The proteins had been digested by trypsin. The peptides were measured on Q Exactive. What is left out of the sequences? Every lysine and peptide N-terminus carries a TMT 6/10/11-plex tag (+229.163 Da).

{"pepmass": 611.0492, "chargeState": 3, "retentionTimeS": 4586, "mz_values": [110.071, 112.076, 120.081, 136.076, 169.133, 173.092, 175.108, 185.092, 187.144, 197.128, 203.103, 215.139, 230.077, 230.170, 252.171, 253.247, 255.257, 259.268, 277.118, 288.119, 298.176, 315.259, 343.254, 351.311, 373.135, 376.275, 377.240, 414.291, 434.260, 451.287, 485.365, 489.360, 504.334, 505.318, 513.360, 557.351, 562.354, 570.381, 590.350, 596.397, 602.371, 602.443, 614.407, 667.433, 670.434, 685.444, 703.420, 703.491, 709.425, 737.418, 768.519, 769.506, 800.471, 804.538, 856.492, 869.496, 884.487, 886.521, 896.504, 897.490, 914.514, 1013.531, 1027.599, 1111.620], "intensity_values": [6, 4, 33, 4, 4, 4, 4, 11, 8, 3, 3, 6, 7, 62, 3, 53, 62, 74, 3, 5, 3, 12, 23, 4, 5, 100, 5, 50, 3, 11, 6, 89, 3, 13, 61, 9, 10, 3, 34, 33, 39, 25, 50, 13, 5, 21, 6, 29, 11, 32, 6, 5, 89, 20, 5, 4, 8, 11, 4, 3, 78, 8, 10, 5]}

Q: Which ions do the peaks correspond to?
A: y(1) 376.28, y(2) 489.36, y(3) 602.44, y(4) 703.49, y(5) 804.54, y(11)++ 709.43, b(1) 343.25, b(2) 414.29, b(3) 513.36, b(4) 614.41, b(5) 685.44, b(6) 800.47, b(7) 914.51, b(8) 1027.60, b(4)-H2O 596.40, b(5)-H2O 667.43, b(7)-H2O 896.50, b(7)-NH3 897.49, b(9)-NH3 1111.62, a(1) 315.26, a(3) 485.37, a(7) 886.52, internal-TA 173.09, internal-TT-CO 175.11, internal-TT-H2O 185.09, internal-IT-CO 187.14, internal-IT-H2O 197.13, internal-TT 203.10, internal-IT 215.14, internal-DN 230.08, internal-TAD 288.12, whole tag 230.17

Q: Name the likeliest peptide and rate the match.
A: IAVTADNITTLLK
How sure: very high

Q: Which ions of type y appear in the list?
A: y1, y2, y3, y4, y5 and y11.

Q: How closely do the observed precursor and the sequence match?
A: Theoretical m/z 611.0483; mass error +1.4 ppm.

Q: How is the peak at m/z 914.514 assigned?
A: m/z 914.514 = b(7); the first 7 residues (IAVTADN), charge 1+.